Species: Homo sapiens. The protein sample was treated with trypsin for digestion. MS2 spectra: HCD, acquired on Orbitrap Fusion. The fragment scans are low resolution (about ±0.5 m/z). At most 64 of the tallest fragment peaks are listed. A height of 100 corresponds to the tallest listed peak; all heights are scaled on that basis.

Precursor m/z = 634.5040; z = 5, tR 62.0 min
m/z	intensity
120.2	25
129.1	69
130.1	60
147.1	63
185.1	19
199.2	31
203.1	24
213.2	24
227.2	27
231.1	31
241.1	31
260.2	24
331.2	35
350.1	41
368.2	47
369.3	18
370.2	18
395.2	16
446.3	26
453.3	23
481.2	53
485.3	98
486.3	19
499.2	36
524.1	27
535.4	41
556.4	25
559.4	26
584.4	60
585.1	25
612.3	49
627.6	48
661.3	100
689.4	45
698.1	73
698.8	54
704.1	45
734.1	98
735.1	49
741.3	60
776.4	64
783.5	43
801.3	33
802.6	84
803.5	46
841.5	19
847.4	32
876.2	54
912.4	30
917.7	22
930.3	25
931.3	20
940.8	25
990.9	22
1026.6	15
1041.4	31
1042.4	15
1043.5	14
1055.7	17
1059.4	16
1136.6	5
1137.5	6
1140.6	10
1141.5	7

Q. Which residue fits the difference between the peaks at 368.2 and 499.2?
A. The interval measures 131.0 and matches methionine (M), residue mass 131.0.

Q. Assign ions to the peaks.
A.
147.1,y1
260.2,y2
331.2,y3
446.3,y4
559.4,y5
783.5,y7
1140.6,y10
734.1,y13++
802.6,y14++
535.4,y14+++
876.2,y15++
584.4,y15+++
940.8,y16++
627.6,y16+++
990.9,y17++
661.3,y17+++
1055.7,y18++
704.1,y18+++
847.4,y22+++
231.1,b2
368.2,b3
499.2,b4
801.3,b7
930.3,b8
1059.4,b9
129.1,y1-H2O
213.2,b2-H2O
612.3,b5-H2O
912.4,b8-H2O
203.1,a2
120.2,immonium F
1141.5,y10 isotope

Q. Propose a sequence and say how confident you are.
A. ETHMMGNEEETEFHGLRFPLSHLDALK
Probability: 0.99